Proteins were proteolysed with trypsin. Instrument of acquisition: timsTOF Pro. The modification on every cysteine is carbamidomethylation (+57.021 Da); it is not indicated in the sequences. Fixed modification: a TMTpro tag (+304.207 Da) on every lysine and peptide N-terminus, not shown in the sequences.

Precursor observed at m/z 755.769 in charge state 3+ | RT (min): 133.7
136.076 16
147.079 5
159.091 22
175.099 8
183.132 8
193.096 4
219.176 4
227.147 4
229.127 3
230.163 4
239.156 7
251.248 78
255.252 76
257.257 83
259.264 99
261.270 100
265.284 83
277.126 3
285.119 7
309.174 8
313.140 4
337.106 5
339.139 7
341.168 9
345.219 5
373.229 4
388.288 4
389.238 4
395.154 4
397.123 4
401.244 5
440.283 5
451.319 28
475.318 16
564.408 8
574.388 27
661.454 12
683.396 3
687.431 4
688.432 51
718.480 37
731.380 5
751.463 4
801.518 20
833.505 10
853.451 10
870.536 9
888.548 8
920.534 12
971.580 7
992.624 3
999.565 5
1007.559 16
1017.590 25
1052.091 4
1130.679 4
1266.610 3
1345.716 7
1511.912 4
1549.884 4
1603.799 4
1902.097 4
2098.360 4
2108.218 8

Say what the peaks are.
451.32 (y1), 475.32 (b2), 564.41 (y2), 574.39 (b3), 661.45 (y3), 688.43 (b4), 718.48 (y4), 801.52 (b5), 833.51 (y5), 870.54 (b6-18), 888.55 (b6), 920.53 (y6), 999.57 (b7-18), 1007.56 (y7), 1017.59 (b7), 1130.68 (b8)

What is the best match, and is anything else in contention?
GIVNLSELQSSDGPLK
Probability correct: 99%